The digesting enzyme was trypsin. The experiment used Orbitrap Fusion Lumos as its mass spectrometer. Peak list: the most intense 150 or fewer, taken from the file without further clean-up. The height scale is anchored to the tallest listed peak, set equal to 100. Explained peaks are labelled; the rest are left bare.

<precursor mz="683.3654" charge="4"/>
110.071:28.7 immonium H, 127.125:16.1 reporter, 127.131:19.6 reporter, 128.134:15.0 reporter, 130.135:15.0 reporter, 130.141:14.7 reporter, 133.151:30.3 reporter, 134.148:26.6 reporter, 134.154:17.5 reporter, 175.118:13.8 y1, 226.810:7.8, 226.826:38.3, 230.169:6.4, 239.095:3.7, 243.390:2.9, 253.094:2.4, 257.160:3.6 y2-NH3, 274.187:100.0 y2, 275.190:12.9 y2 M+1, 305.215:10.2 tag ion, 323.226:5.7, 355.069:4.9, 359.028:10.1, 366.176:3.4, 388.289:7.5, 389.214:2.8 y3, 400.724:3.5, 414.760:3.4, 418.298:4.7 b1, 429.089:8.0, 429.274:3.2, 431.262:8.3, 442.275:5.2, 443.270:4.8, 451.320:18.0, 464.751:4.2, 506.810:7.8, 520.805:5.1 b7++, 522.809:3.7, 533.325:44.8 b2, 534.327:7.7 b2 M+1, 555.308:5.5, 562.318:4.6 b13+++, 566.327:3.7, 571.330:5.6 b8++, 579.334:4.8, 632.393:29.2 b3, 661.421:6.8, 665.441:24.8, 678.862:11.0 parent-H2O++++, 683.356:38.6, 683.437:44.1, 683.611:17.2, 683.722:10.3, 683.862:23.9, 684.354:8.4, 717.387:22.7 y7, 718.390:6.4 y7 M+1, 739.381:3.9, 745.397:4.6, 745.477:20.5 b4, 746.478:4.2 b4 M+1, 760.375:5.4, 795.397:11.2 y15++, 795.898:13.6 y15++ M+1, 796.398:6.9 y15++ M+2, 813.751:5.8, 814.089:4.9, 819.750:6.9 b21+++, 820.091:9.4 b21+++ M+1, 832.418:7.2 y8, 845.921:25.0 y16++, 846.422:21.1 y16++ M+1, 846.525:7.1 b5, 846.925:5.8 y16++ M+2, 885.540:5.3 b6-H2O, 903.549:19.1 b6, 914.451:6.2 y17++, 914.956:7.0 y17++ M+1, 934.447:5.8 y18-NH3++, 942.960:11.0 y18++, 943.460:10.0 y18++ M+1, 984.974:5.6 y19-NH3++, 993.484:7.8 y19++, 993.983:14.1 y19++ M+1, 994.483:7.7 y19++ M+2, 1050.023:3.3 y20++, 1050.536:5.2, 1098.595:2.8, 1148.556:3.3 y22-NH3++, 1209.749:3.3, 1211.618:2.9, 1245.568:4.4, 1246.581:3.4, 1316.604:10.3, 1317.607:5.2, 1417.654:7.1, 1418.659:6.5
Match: [+304.2071]-LDVLTGHTATNTRVDDGGTLDVR
Certainty: 0.99
Modified residues: a TMTpro tag on the N-terminus
Share of listed intensity explained: 63%
Bond coverage: 14 of 22
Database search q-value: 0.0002
Order taken from the database: A9-R13, V14-D15, G17-L20